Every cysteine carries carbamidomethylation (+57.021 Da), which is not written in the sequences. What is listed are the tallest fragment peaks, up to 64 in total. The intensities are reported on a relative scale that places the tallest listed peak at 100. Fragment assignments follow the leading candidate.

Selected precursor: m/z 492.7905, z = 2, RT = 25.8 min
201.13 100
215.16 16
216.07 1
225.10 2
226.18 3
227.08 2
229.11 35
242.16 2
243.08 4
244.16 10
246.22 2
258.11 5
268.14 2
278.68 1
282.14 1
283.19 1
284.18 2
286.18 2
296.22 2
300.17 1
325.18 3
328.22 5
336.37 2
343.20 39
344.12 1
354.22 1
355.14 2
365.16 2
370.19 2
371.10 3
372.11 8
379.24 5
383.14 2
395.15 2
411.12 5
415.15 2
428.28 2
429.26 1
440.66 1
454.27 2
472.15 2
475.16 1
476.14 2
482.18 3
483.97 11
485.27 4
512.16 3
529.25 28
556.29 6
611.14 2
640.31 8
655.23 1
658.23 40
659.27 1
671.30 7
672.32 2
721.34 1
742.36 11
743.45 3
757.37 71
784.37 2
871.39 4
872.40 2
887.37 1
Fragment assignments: y2 +PK 244.16, y3 +K 372.11, y4 +L 485.27, y5 +A 556.29, y6 +D 671.30, y7 +A 742.36, y8(2+) +L 428.28, b2 +EL 243.08, b2-H2O 225.10, b3-H2O 296.22, b4-H2O 411.12, b5-H2O 482.18, a2 215.16, precursor-H2O(2+) 483.97, y6 iso1 672.32, y7 iso1 743.45
Rank 1: ELADALKPK [99%]
Formula: C44H77N11O14; Matched intensity: 19%; From protein: Uncharacterized aminotransferase YcbU (ycbU, P42253); Location: 223-231; Precursor neutral mass: 983.566 Da; Order not fixed by the main ion series: P8-K9

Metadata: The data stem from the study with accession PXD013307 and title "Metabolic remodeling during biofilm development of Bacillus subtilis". This sample is of Bacillus subtilis subsp. subtilis NCIB 3610 = ATCC 6051 = DSM 10 origin. Experimental condition: strain: NCIB 3610; material: pellicle biofilm cells; time: 32 h. The enzyme used for digestion was trypsin. Note that fragmentation was by HCD. Expect fragment mass errors of up to 0.5 m/z.